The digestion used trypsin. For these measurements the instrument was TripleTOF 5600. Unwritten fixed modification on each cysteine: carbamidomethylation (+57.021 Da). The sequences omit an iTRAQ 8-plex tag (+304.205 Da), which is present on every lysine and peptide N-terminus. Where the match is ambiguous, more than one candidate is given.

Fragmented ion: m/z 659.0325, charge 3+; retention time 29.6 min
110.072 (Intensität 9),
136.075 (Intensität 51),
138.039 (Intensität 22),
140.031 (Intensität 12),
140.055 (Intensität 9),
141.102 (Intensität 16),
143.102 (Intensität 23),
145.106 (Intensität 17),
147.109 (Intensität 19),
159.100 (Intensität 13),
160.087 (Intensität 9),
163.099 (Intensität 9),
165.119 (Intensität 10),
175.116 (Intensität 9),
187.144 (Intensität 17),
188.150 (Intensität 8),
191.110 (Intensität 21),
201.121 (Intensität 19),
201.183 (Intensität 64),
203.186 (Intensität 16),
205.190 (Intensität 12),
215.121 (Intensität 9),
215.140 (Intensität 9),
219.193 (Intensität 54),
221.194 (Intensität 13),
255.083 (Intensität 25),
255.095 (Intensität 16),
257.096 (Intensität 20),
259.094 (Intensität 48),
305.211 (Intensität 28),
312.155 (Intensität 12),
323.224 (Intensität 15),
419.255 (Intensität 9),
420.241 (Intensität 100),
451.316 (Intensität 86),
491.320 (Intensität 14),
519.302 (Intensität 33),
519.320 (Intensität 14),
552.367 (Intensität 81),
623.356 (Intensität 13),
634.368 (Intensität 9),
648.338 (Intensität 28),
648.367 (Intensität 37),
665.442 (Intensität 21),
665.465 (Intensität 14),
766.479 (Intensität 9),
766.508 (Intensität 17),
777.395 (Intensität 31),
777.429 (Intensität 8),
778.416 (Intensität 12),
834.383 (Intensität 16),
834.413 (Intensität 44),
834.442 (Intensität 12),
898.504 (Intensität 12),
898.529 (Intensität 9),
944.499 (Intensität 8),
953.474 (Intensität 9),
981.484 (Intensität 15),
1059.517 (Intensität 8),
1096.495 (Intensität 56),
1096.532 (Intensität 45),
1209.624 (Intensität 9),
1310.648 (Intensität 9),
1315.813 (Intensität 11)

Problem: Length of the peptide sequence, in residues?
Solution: Number of residues: 12.

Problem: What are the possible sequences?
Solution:
1. DVEEGFDITLTK | 99%

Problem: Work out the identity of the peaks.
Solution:
ion	m/z
b1	420.24
y1	451.32
y2	552.37
b7	1096.50
b5	834.41
b2	519.30
b4	777.40
b3	648.34
tag ion	305.21
y3	665.44
y4	766.51
b6	981.48
a2	491.32
y11++	778.42
b9	1310.65

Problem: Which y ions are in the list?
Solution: y1, y2, y3, y4 and y11.

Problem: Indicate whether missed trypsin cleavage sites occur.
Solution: No missed sites.